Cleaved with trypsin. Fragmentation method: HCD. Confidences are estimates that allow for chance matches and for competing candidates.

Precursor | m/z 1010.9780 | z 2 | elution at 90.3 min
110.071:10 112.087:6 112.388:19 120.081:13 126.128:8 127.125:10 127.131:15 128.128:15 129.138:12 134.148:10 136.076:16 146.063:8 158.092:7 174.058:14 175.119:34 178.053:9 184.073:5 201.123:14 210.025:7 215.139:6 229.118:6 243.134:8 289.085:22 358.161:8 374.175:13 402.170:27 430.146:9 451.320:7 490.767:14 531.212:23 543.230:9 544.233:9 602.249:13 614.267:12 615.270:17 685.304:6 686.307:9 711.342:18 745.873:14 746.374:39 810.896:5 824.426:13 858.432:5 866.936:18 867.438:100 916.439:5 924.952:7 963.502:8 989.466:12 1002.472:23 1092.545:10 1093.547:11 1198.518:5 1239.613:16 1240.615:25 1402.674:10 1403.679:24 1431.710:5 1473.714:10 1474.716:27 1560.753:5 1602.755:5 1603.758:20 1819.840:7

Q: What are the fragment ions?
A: 175.119: y(1), 402.170: b(3), 531.212: b(4), 289.085: b(2), 711.342: y(6), 866.936: y(14)^2, 1239.613: y(10)-NH3, 136.076: Imm-Y, 745.873: y(12)^2, 174.058: b(1), 490.767: y(8)^2, 374.175: a(3), 602.249: b(5), 120.081: Imm-F, 824.426: y(7), 1093.547: y(9)-NH3 13C, 1092.545: y(9)-NH3, 1402.674: y(11)-NH3, 1473.714: y(12)-NH3, 358.161: internal DIE, 146.063: a(1), 963.502: y(8)-NH3, 158.092: y(1)-NH3, 112.087: Imm-R-NH3, 1602.755: y(13)-NH3

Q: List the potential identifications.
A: (+42.01)-MDIEAYFERIGYQSTR (prob. 99%)

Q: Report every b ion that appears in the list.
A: b1, b2, b3, b4 and b5.

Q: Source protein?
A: Arylamine N-acetyltransferase 2 (Nat2, P50295, Mus musculus), residues 1 to 16.

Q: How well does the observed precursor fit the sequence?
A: The theoretical m/z is 1010.9753, which gives an error of +2.7 ppm.

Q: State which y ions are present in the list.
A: y1, y6, y7, y8, y12 and y14.